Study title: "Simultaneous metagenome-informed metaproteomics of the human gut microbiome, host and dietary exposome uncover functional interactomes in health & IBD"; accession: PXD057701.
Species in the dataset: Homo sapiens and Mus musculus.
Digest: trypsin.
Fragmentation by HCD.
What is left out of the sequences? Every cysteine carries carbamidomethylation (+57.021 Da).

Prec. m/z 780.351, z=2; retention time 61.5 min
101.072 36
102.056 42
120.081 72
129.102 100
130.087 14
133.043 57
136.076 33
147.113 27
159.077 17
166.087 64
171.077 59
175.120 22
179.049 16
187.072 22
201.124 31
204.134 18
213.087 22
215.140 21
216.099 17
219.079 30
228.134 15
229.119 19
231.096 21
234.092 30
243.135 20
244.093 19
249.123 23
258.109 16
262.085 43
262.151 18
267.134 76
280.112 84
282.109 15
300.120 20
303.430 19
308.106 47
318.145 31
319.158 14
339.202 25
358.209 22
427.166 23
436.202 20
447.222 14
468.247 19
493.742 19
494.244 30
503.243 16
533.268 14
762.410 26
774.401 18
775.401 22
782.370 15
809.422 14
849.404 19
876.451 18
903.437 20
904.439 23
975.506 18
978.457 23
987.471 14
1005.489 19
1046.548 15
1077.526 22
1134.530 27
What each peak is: y1 166.09, y2 267.13, y3 427.17, b2 308.11, b3 436.20, b6 774.40, b7 903.44, y2-H2O 249.12, b8-NH3 987.47, b8-H2O++ 493.74, a1 133.04, a2 280.11, internal-PLQ 339.20, internal-PLQE 468.25, imm(Q) 101.07, imm(E) 102.06, imm(F) 120.08, b7 isotope 904.44
Interpretation: CFKPLQETECTF, 0.99
Elemental formula: C68H102N16O22S2
Intensity explained: 39%
Bond coverage: 7 of 11
From protein: Trefoil factor 3 (Tff3, Q62395)
Position in protein: 70-81
Observed mass: 1558.687 Da
Residues the ladder does not order: C1-F2, P4-Q6, T8-E9